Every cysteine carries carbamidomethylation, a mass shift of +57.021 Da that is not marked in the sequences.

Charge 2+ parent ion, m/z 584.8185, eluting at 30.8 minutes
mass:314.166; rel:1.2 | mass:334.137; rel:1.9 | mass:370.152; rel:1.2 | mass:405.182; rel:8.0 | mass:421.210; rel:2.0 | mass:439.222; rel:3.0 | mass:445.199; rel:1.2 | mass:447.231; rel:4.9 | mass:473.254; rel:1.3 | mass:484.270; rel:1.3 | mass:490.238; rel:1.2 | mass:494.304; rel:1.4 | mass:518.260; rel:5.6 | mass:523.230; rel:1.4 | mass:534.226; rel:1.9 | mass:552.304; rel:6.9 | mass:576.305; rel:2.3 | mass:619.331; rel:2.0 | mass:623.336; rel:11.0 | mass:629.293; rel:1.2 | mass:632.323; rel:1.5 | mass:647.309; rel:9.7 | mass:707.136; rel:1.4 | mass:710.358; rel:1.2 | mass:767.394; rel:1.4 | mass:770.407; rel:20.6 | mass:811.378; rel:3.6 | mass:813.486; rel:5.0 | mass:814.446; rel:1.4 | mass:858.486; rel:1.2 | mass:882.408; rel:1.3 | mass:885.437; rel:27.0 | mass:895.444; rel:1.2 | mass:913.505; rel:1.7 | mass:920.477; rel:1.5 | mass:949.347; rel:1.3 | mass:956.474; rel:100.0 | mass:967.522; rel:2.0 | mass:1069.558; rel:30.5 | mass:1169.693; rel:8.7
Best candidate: VLADFALEYK - 99%
Molecular formula: C56H85N11O16; Theoretical neutral mass: 1167.6176 Da; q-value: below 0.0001; Source protein: Adenylosuccinate lyase (AM587_10009199, W2H3J0); Position in protein: 135-144; Species: Phytophthora nicotianae; Order taken from the database: E8-K10
Fragment ions:
* 956.474 = y8
* 1069.558 = y9
* 885.437 = y7
* 770.407 = y6
* 623.336 = y5
* 552.304 = y4
* 439.222 = y3
* 576.305 = precursor-NH3^2+
* 421.210 = y3-H2O

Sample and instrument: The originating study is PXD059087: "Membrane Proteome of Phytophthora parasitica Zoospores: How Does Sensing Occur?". The sample comes from Phytophthora nicotianae. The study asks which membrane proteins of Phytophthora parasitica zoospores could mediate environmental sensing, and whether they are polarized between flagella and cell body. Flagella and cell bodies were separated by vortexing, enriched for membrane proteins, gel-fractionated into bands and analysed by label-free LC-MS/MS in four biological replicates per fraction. The protein sample was treated with trypsin for digestion. Spectra were acquired on timsTOF Pro.